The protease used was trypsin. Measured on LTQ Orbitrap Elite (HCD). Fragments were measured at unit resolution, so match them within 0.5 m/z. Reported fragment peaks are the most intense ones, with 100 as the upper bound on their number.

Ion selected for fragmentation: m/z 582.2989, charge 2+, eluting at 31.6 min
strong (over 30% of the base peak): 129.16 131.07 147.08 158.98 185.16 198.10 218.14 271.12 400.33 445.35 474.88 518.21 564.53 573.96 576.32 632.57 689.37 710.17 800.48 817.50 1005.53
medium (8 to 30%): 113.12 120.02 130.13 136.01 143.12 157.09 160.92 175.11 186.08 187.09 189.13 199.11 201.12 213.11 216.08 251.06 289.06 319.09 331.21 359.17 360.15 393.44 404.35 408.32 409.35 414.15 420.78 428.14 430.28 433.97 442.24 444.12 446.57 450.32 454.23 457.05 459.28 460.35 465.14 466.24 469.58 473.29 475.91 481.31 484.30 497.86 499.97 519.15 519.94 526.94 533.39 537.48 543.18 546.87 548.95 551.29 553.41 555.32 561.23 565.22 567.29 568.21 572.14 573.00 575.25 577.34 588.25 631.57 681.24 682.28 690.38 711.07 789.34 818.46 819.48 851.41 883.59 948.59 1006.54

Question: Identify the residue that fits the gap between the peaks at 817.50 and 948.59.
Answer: The gap comes to 131.09. The residue that fits is methionine (M), residue mass 131.04.

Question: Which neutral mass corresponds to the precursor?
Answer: First m/z − 1.00728, then × 2: 1162.583 Da.

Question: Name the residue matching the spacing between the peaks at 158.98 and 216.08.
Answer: The match is glycine (G): gap 57.10, residue mass 57.02.

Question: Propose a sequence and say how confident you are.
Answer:
1) ASGMQLMNIAK (99%)

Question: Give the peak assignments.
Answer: y1 (147.08); y2 (218.14); y3 (331.21); y4 (445.35); y5 (576.32); y6 (689.37); y7 (817.50); y7²⁺ (409.35); y8 (948.59); y8²⁺ (474.88); y9 (1005.53); b2 (158.98); b3 (216.08); b6 (588.25); y1-H2O (129.16); y2-NH3 (201.12); b3-H2O (198.10); a2 (131.07); a4 (319.09); y5+i (577.34); y6+i (690.38); y7+i (818.46); y9+i (1006.54)

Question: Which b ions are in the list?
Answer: b2, b3 and b6.

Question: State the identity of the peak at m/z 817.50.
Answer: m/z 817.50 is assigned as y7, that is, the last 7 residues (QLMNIAK), charge 1+.

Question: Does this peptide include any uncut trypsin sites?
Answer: Missed sites: 0.